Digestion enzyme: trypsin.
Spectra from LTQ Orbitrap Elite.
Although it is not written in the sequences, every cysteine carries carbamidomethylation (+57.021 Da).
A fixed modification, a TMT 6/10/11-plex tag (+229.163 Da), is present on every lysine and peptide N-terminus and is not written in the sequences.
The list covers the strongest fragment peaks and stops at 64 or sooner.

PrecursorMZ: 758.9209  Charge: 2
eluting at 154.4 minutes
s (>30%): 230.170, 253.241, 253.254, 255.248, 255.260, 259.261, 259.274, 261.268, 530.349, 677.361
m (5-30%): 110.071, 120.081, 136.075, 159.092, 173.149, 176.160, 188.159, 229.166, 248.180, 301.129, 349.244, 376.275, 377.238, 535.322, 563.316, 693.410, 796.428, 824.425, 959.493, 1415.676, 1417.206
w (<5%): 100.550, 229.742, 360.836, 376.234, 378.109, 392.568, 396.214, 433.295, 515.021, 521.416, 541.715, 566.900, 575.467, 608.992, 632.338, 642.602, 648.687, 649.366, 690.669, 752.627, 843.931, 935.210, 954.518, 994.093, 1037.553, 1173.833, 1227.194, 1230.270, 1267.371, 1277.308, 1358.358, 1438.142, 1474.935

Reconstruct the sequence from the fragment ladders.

At charge 2+, a precursor m/z of 758.9209 gives a neutral mass of 1515.827 Da.

y ions: C-terminus first, starting mass water plus a proton (19.018):
y1 376.275: +357.257 = K(+229.16)
y2 433.295: +57.020 = G
y3 530.349: +97.054 = P
y4 693.410: +163.061 = Y
y6 954.518: +261.108 = tentatively F + N, order unknown
Beyond the last y ion, up to the whole peptide (MH+): 562.32 = tentatively F + W, after taking off the terminal +229.16, order unknown

b ladder, starting at 1.007 for a proton, read from the N-terminus:
b1 377.238: +376.231 = F with the terminal +229.16
b2 563.316: +186.078 = W
b3 677.361: +114.045 = N
b4 824.425: +147.064 = F

The matched peptide reads FWNFYPGK and has a calculated mass of 1515.828 Da.

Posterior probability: 99%
Fragment annotation: [(376.275, "y1"), (433.295, "y2"), (530.349, "y3"), (693.410, "y4"), (954.518, "y6"), (377.238, "b1"), (563.316, "b2"), (677.361, "b3"), (824.425, "b4"), (349.244, "a1"), (535.322, "a2"), (649.366, "a3"), (796.428, "a4"), (120.081, "immonium F"), (136.075, "immonium Y"), (159.092, "immonium W"), (230.170, "tag ion")]